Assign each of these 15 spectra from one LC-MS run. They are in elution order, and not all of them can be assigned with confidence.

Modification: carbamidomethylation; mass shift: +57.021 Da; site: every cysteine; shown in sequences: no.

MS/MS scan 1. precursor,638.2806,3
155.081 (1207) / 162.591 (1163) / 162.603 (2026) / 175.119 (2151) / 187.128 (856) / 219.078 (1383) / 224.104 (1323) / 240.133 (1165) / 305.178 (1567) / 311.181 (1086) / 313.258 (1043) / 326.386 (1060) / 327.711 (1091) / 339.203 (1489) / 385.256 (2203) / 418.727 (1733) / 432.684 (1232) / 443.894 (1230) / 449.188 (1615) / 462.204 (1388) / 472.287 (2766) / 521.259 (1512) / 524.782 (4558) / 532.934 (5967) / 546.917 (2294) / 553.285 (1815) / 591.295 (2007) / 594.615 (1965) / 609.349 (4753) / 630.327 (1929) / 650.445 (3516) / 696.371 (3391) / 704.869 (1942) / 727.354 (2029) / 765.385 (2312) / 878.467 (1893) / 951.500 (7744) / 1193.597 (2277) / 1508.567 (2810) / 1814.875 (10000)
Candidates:
1. M[Oxidation]AS[Phospho]PTHSGPPSASHSPLR: likely
2. M[Oxidation]ASPT[Phospho]HSGPPSASHSPLR: long shot
3. M[Oxidation]ASPTHS[Phospho]GPPSASHSPLR: long shot
Annotation, taking the likeliest candidate:
ion	m/z
b(2)-CH4SO	155.081
y(1)	175.119
b(2)	219.078
y(5)²⁺	305.178
y(3)	385.256
y(8)-H2O²⁺	418.727
b(9)-H3PO4²⁺	432.684
y(4)	472.287
y(10)²⁺	524.782
y(11)²⁺	553.285
y(5)	609.349
y(6)	696.371
y(9)	951.500

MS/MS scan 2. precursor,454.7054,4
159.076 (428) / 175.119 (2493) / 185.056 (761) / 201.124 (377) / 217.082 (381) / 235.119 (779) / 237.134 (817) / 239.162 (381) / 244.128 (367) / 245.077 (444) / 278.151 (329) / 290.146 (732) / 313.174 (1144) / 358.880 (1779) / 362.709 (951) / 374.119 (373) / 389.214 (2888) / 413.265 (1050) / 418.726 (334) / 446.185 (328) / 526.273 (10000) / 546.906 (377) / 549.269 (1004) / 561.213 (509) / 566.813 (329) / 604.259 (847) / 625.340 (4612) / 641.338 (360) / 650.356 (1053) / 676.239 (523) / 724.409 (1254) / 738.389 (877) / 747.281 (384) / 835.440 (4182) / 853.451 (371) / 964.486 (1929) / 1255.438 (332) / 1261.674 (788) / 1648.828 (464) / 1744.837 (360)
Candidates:
1. SAKDSDDDEEVVHVDR: near certain
Annotation:
ion	m/z
b(2)	159.076
y(1)	175.119
internal DE-CO	217.082
internal VH	237.134
internal KD	244.128
internal DE	245.077
y(2)	290.146
y(5)²⁺	313.174
y(6)²⁺	362.709
internal DEE	374.119
y(3)	389.214
internal KDSD	446.185
y(4)	526.273
y(9)²⁺	549.269
b(6)	604.259
y(5)	625.340
y(6)	724.409
y(7)-H2O	835.440
y(7)	853.451
y(8)-H2O	964.486

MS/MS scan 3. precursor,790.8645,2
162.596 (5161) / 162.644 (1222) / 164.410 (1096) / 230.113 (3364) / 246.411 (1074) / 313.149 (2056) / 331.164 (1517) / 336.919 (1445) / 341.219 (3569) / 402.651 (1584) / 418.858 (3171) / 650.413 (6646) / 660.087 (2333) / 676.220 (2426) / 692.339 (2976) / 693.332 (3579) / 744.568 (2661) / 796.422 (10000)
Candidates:
1. TQTLS[Phospho]SSPPSSSPPK: toss-up
2. TQTLSSS[Phospho]PPSSSPPK: long shot
3. TQTLSS[Phospho]SPPSSSPPK: long shot
Annotation, taking the likeliest candidate:
ion	m/z
b(2)	230.113
b(3)-H2O	313.149
b(3)	331.164
y(3)	341.219
y(8)	796.422

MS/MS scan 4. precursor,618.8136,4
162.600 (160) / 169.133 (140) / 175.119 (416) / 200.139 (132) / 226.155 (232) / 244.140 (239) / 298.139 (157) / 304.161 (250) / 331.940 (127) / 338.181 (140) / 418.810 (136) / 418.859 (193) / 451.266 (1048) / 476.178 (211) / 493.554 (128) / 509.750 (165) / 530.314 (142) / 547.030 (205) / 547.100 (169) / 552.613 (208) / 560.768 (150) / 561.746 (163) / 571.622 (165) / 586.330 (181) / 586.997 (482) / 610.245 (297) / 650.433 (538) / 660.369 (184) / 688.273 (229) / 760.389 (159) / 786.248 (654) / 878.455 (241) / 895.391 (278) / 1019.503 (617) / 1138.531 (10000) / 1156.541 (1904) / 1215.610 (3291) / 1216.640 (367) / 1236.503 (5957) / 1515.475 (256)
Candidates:
1. AKPKS[Phospho]PAPEASIPVETEVKEER: likely
2. AKPKSPAPEAS[Phospho]IPVETEVKEER: long shot
Annotation, taking the likeliest candidate:
ion	m/z
y(1)	175.119
b(2)	200.139
y(2)	304.161
y(15)³⁺	571.622
y(5)	660.369
b(7)	760.389
y(8)	1019.503
y(10)	1215.610

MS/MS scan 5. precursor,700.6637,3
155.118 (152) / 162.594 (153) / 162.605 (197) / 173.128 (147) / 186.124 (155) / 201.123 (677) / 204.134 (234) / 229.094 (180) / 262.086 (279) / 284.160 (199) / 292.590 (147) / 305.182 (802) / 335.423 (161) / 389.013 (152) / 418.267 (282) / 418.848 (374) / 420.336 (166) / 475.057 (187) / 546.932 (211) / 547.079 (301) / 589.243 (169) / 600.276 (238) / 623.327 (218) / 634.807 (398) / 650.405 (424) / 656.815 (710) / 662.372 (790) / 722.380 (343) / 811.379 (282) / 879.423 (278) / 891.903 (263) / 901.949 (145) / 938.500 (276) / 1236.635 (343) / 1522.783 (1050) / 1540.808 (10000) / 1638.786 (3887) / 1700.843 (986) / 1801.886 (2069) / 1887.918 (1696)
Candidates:
1. ISTCPSSVNNRGS[Phospho]LEITGK: likely
2. ISTCPS[Phospho]SVNNRGSLEITGK: long shot
3. ISTCPSS[Phospho]VNNRGSLEITGK: long shot
Annotation, taking the likeliest candidate:
ion	m/z
a(2)	173.128
y(2)-H2O	186.124
b(2)	201.123
y(2)	204.134
internal NN	229.094
internal TC	262.086
b(3)-H2O	284.160
y(3)	305.182
y(4)	418.267
b(11)-NH3²⁺	600.276
y(11)²⁺	634.807
y(14)-H3PO4²⁺	722.380
y(15)-NH3²⁺	811.379
y(15)-H3PO4	1540.808
y(15)	1638.786
y(16)-H3PO4	1700.843
y(17)-H3PO4	1801.886

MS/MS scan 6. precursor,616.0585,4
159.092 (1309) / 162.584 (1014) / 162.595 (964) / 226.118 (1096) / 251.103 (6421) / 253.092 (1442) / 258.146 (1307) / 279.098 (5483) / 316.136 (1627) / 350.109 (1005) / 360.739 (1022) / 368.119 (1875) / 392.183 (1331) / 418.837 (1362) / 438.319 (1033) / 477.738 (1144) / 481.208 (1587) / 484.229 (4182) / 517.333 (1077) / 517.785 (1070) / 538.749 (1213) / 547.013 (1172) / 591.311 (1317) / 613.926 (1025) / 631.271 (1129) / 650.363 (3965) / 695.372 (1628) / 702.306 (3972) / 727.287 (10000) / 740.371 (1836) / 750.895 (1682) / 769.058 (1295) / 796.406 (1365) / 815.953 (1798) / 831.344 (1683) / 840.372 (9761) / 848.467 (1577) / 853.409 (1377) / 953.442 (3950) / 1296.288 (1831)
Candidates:
1. HQAFM[Oxidation]AELQSNKEWLDKIEK: very likely
Annotation:
ion	m/z
immonium W	159.092
y(2)-H2O	258.146
b(5)²⁺	316.136
b(4)	484.229
y(4)	517.333
b(5)	631.271
y(11)²⁺	695.372
b(6)	702.306
y(12)-NH3²⁺	750.895
y(13)²⁺	815.953
b(7)	831.344

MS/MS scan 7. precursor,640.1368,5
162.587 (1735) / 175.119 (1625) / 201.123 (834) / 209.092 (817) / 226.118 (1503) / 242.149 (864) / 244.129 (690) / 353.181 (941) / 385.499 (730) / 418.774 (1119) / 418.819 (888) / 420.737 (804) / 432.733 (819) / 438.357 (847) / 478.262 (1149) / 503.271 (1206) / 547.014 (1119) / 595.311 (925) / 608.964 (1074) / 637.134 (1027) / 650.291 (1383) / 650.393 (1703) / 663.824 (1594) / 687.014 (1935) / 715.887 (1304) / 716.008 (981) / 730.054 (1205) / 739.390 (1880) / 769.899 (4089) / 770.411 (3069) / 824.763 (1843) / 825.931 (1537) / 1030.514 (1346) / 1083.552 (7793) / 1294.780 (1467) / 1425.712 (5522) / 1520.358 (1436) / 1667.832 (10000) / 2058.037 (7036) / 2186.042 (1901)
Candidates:
1. DKELQIHFKPGHVELVQDEVYTPYRR: very likely
Annotation:
ion	m/z
y(1)	175.119
b(2)-H2O	226.118
internal LQ	242.149
b(2)	244.129
b(7)²⁺	432.733
y(10)²⁺	663.824
b(12)²⁺	715.887
y(12)²⁺	769.899
y(8)	1083.552
y(11)	1425.712
y(13)	1667.832
y(17)	2058.037

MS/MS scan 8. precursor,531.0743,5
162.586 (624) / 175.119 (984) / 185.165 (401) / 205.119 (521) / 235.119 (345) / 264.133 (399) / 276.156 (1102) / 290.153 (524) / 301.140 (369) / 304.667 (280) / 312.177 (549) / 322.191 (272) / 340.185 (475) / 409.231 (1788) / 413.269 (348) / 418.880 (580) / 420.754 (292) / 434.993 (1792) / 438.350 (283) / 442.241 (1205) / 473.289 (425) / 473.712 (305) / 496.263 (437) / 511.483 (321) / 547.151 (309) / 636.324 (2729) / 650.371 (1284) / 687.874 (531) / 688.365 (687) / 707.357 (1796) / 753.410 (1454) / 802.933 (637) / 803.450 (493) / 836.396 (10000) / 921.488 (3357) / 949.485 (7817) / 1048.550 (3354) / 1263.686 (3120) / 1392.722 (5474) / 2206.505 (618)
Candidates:
1. ARVDHGAEIVIETLRLS[Phospho]GGTSPHR: toss-up
2. ARVDHGAEIVIETLRLSGGT[Phospho]SPHR: long shot
3. ARVDHGAEIVIET[Phospho]LRLSGGTSPHR: long shot
4. ARVDHGAEIVIETLRLSGGTS[Phospho]PHR: long shot
Annotation, taking the likeliest candidate:
ion	m/z
y(1)	175.119
y(3)²⁺	205.119
internal PH	235.119
b(5)²⁺	290.153
y(2)	312.177
y(3)	409.231
b(4)	442.241
y(4)	496.263
parent-H3PO4⁵⁺	511.483
b(6)	636.324
b(7)	707.357
y(14)-H3PO4²⁺	753.410
b(8)	836.396
a(9)	921.488
b(9)	949.485
b(10)	1048.550
y(12)-H3PO4	1263.686
y(13)-H3PO4	1392.722

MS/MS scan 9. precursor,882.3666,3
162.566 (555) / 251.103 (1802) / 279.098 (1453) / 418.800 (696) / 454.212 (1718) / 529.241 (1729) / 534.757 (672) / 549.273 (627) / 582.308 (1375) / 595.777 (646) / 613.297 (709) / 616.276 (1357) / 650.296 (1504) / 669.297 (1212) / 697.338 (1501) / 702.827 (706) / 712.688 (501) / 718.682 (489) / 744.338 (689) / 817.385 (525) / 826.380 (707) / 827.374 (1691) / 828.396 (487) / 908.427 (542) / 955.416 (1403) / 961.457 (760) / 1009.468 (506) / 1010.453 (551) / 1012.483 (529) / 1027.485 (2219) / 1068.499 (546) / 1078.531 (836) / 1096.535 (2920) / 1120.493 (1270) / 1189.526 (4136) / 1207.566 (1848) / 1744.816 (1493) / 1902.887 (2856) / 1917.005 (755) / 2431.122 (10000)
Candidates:
1. DYLHSAGTIS[Phospho]PTSS[Phospho]LEEDKCFK: long shot
2. DYLHSAGTIS[Phospho]PTS[Phospho]SLEEDKCFK: long shot
3. DYLHSAGTIS[Phospho]PT[Phospho]SSLEEDKCFK: long shot
4. DYLHSAGT[Phospho]ISPTSS[Phospho]LEEDKCFK: long shot
Annotation, taking the likeliest candidate:
ion	m/z
a(2)	251.103
b(2)	279.098
y(3)	454.212
b(4)	529.241
y(8)²⁺	534.757
y(4)	582.308
b(12)-H3PO4²⁺	613.297
b(5)	616.276
b(6)-H2O	669.297
y(5)	697.338
b(7)	744.338
y(6)	826.380
b(8)-H2O	827.374
y(7)	955.416
b(10)-H3PO4	1027.485
y(8)	1068.499

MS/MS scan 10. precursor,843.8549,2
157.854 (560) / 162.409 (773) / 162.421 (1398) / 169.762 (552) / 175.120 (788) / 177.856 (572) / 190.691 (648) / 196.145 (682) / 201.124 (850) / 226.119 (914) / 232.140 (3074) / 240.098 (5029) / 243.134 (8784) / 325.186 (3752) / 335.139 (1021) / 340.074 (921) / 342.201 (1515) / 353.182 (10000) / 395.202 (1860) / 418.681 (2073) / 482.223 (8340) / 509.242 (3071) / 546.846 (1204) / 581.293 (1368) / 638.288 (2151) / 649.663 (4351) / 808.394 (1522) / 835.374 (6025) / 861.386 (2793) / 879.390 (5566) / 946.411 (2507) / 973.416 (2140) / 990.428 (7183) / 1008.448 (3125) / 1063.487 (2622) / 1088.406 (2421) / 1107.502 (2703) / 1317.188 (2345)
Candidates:
1. [Gln->pyro-Glu]-QQLEVETS[Phospho]AENYGR: likely
2. [Gln->pyro-Glu]-QQLEVET[Phospho]SAENYGR: long shot
Annotation, taking the likeliest candidate:
ion	m/z
y(1)	175.120
y(2)	232.140
b(2)	240.098
internal LE	243.134
a(3)	325.186
internal LEV	342.201
b(3)	353.182
y(3)	395.202
b(4)	482.223
y(4)	509.242
b(5)	581.293
y(5)	638.288
y(8)-H3PO4	879.390
y(9)-H3PO4	1008.448
y(9)-H2O	1088.406
y(10)-H3PO4	1107.502

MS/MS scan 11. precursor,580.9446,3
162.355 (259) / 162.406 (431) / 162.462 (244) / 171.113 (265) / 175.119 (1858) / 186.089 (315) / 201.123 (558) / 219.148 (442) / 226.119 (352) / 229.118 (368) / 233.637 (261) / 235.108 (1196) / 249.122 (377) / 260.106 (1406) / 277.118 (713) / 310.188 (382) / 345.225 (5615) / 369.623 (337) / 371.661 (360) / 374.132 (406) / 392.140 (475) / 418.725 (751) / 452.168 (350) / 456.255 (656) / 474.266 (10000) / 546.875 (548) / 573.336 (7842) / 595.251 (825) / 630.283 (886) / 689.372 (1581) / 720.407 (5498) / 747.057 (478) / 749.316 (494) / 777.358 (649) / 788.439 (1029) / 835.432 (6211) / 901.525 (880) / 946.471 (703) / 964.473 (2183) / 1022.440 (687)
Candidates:
1. NKDQGSFEDFVEGLR: near certain
Annotation:
ion	m/z
internal GL	171.113
y(1)	175.119
internal QG	186.089
internal VE-CO	201.123
b(2)-NH3	226.119
internal VE	229.118
b(4)-NH3²⁺	235.108
internal FE-CO	249.122
internal FE	277.118
y(3)	345.225
y(4)-H2O	456.255
y(4)	474.266
y(5)	573.336
b(6)	630.283
y(6)	720.407
b(7)	777.358
y(7)	835.432
y(8)-H2O	946.471
y(8)	964.473

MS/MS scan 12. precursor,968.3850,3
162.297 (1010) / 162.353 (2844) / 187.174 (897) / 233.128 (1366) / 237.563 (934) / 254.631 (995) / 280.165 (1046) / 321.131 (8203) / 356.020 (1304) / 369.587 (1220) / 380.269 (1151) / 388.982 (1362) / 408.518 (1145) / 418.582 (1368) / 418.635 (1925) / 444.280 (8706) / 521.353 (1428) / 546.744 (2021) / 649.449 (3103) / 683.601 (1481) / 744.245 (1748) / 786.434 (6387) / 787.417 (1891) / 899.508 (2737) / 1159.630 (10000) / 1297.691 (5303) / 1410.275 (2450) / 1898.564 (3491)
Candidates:
1. KQGSIDS[Phospho]DM[Oxidation]EDS[Phospho]DCPYIENVPSIK: long shot
2. KQGS[Phospho]IDS[Phospho]DM[Oxidation]EDSDCPYIENVPSIK: long shot
3. KQGS[Phospho]IDSDM[Oxidation]EDS[Phospho]DCPYIENVPSIK: long shot
Annotation, taking the likeliest candidate:
ion	m/z
y(4)	444.280
y(7)	786.434
y(8)	899.508
y(10)	1159.630

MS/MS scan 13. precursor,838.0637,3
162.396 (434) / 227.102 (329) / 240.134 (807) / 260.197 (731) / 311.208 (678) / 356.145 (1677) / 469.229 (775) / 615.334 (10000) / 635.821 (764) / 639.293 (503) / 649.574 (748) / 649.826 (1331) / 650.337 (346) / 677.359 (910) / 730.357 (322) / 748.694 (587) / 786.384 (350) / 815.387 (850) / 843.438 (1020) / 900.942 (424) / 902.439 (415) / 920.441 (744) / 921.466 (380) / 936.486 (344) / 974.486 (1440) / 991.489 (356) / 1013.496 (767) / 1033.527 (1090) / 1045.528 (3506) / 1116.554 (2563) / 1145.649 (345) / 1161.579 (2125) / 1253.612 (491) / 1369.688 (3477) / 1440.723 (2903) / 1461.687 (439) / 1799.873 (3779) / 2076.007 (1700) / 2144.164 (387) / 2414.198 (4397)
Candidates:
1. AVS[Phospho]VHEDSLLQHAAMLDPEELK: likely
2. AVSVHEDS[Phospho]LLQHAAMLDPEELK: long shot
Annotation, taking the likeliest candidate:
ion	m/z
internal PE	227.102
b(3)-H3PO4	240.134
y(2)	260.197
internal PEE	356.145
internal PEEL	469.229
y(5)	615.334
b(12)-H3PO4²⁺	649.826
y(6)	730.357
b(15)-H3PO4²⁺	786.384
y(7)	843.438
b(9)-H3PO4	920.441
y(8)	974.486
b(19)-H3PO4²⁺	1013.496
b(10)-H3PO4	1033.527
y(9)	1045.528
y(10)	1116.554
b(11)-H3PO4	1161.579
y(11)	1253.612
b(13)-H3PO4	1369.688
b(14)-H3PO4	1440.723
b(17)-H3PO4	1799.873
y(18)	2076.007

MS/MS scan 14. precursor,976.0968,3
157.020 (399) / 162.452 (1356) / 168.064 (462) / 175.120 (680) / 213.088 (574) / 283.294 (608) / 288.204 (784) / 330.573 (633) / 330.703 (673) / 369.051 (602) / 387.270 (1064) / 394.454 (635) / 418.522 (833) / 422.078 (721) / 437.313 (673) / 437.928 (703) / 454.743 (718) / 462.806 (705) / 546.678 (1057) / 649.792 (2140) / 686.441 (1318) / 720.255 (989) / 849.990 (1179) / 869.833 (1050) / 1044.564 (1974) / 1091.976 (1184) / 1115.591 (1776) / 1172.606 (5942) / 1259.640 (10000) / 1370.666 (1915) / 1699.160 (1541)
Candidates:
1. GSVSS[Phospho]PHGS[Phospho]PTLSGQQSGANEDIWVLR: long shot
2. GSVSS[Phospho]PHGSPTLS[Phospho]GQQSGANEDIWVLR: long shot
3. GSVS[Phospho]SPHGS[Phospho]PTLSGQQSGANEDIWVLR: long shot
4. GSVS[Phospho]S[Phospho]PHGSPTLSGQQSGANEDIWVLR: long shot
Annotation, taking the likeliest candidate:
ion	m/z
y(1)	175.120
y(2)	288.204
y(3)	387.270
y(5)	686.441
y(8)	1044.564
y(9)	1115.591
y(10)	1172.606
y(11)	1259.640
y(12)-NH3	1370.666

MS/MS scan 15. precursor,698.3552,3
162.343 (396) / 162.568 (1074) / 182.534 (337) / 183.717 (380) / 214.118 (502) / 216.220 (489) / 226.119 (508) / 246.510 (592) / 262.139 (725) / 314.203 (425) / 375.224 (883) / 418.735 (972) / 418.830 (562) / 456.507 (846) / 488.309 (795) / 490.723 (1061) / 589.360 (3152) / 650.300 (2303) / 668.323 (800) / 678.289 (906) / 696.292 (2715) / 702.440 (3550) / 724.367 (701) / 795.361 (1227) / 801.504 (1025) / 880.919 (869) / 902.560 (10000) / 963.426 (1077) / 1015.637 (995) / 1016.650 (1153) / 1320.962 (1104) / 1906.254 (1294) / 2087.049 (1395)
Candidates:
1. DGAS[Phospho]PTGQVNAITVLTLLDK: very likely
2. DGASPT[Phospho]GQVNAITVLTLLDK: long shot
Annotation, taking the likeliest candidate:
ion	m/z
internal VN	214.118
y(2)	262.139
y(3)	375.224
y(4)	488.309
y(5)	589.360
b(8)-H3PO4	696.292
y(6)	702.440
b(9)-H3PO4	795.361
y(7)	801.504
y(8)	902.560
y(9)	1015.637

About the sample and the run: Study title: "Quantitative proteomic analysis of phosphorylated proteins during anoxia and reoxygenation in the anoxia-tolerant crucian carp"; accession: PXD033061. Biological source: Carassius carassius. Experimental condition: material: brain; extract: phosphopeptides (TiO2 enrichment). Digest: trypsin. Spectra from Q Exactive.